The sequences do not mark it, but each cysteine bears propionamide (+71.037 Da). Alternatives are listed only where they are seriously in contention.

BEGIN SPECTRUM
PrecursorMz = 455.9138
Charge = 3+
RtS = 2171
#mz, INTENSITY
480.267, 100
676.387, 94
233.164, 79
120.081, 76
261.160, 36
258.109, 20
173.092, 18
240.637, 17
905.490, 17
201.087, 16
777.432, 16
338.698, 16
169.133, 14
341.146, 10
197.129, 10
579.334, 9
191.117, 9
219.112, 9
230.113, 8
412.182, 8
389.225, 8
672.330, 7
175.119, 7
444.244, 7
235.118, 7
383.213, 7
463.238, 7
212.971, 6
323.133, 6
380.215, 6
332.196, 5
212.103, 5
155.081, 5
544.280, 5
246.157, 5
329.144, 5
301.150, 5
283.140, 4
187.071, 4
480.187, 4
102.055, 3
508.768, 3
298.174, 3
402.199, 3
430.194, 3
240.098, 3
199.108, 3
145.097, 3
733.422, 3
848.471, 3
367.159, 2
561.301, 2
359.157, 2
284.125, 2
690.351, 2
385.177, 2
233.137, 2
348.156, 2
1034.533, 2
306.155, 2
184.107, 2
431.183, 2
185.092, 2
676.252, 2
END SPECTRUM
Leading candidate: LFAEGATPVPHAR
Confidence: 0.99
Could also be: -
Modified residues: none
Calculated monoisotopic mass: 1364.7201 Da
Mass error: -0.4 ppm
Share of listed intensity explained: 91%
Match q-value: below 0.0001
Protein's organism: Bos taurus
Interpreted peaks: 102.055 = immonium E, 120.081 = immonium F, 145.097 = AT-28 internal, 155.081 = AT-18 internal, 169.133 = PV-28 internal, 173.092 = AT internal, 175.119 = y1, 187.071 = EG internal, 191.117 = FA-28 internal, 197.129 = PV internal, 199.108 = TP internal, 201.087 = AE internal, 212.103 = GAT-18 internal, 219.112 = FA internal, 230.113 = GAT internal, 233.164 = a2, 235.118 = PH internal, 240.098 = AEG-18 internal, 240.637 = y4^2, 246.157 = y2, 258.109 = AEG internal, 261.160 = b2, 298.174 = TPV internal, 306.155 = PHA internal, 329.144 = AEGA internal, 332.196 = b3, 338.698 = y6^2, 348.156 = FAE internal, 359.157 = EGAT internal, 380.215 = y7-18^2, 383.213 = y3, 389.225 = y7^2, 444.244 = y9-18^2, 463.238 = y4-17, 480.267 = y4, 508.768 = y10-18^2, 544.280 = y11-18^2, 579.334 = y5, 672.330 = b7-18, 676.387 = y6, 690.351 = b7, 777.432 = y7, 848.471 = y8, 905.490 = y9, 1034.533 = y10

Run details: Sampled organism(s): Bos taurus. Recorded for this sample: strain: German Holstein; material: kidney cortex and medulla; medium: total mixed ration, 15% crude protein. Protein cleavage by trypsin. The instrument in this experiment was Q Exactive HF.